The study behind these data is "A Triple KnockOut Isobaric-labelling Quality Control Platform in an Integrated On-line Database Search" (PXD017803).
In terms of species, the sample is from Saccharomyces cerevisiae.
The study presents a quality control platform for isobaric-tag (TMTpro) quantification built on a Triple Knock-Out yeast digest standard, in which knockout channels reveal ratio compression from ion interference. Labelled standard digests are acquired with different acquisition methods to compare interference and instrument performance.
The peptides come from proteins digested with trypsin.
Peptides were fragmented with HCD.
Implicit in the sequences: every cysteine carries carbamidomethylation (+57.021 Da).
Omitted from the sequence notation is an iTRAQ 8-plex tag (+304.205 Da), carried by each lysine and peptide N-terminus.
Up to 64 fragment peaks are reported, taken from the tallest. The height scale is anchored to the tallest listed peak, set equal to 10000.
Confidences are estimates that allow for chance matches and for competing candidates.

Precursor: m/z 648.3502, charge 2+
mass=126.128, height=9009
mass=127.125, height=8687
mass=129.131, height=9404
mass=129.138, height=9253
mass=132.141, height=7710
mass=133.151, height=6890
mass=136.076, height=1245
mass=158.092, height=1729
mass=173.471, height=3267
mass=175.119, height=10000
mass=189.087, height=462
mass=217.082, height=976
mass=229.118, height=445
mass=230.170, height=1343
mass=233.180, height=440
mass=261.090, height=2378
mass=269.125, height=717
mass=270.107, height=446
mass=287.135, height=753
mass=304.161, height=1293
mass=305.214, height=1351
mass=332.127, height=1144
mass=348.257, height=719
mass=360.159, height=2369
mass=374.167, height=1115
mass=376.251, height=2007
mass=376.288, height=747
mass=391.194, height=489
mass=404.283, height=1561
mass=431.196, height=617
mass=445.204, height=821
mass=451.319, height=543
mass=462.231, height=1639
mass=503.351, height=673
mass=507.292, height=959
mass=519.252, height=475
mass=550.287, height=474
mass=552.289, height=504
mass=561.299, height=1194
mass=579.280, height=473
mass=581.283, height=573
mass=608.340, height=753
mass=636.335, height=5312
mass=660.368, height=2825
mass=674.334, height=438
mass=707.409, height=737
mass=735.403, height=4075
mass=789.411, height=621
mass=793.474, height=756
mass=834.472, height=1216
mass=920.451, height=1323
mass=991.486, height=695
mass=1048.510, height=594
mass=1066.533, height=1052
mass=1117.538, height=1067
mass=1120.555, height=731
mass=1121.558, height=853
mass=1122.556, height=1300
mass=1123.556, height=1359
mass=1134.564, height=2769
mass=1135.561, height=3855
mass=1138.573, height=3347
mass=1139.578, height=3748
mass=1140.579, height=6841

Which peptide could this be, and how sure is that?
AMEVVASER
Match probability: 0.99

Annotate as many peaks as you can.
158.092: y1-NH3, 175.119: y1, 287.135: y2-NH3, 304.161: y2, 305.214: intact tag, 348.257: a1, 360.159: internal MEV, 374.167: y3-NH3, 376.251: b1, 391.194: y3, 445.204: y4-NH3, 462.231: y4, 507.292: b2, 561.299: y5, 608.340: a3, 636.335: b3, 660.368: y6, 707.409: a4, 735.403: b4, 789.411: y7, 834.472: b5, 920.451: y8

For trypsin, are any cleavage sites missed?
No site was missed.

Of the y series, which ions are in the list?
y1, y2, y3, y4, y5, y6, y7 and y8.

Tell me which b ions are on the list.
b1, b2, b3, b4 and b5.